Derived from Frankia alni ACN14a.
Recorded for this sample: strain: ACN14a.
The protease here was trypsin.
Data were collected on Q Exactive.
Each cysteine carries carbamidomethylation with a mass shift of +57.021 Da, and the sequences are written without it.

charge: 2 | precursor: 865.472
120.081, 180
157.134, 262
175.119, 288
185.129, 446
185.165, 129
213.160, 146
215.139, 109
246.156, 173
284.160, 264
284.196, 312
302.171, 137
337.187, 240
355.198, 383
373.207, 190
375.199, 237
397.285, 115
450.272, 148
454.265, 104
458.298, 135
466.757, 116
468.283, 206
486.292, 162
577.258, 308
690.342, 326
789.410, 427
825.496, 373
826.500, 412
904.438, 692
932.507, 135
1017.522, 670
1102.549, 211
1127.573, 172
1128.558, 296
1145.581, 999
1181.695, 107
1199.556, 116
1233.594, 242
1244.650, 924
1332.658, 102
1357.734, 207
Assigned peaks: 175.119 y1 +R, 246.156 y2 +A, 375.199 y3 +E, 577.258 y5 +SD, 690.342 y6 +L, 789.410 y7 +V, 904.438 y8 +D, 1017.522 y9 +L, 1145.581 y10 +Q, 1244.650 y11 +V, 1357.734 y12 +L, 185.129 b2 +AL, 373.207 b4 +ST, 486.292 b5 +L, 826.500 b8 +VQL, 1127.573 y10-H2O, 1128.558 y10-NH3, 355.198 b4-H2O, 468.283 b5-H2O, 157.134 a2, 458.298 a5, 185.165 LV-CO internal, 213.160 LV internal, 215.139 TL internal, 284.160 LST-H2O internal, 302.171 LST internal
Putative IDs:
1. ALSTLVQLDVLSDEAR, 99%
Elemental formula: C74H128N20O27 | Monoisotopic mass: 1728.9258 Da | Bonds covered: 12 of 15 | Protein match: Uncharacterized protein (FRAAL6236, Q0RCG5) | Residues: 67-82 | Organism: Frankia alni | Observed mass: 1728.929 Da
Probable co-eluting peptide: LAVLVMGTNDLANELR [z=2] - 284.196 b3, 1102.549 y10, 1233.594 y11, 1332.658 y12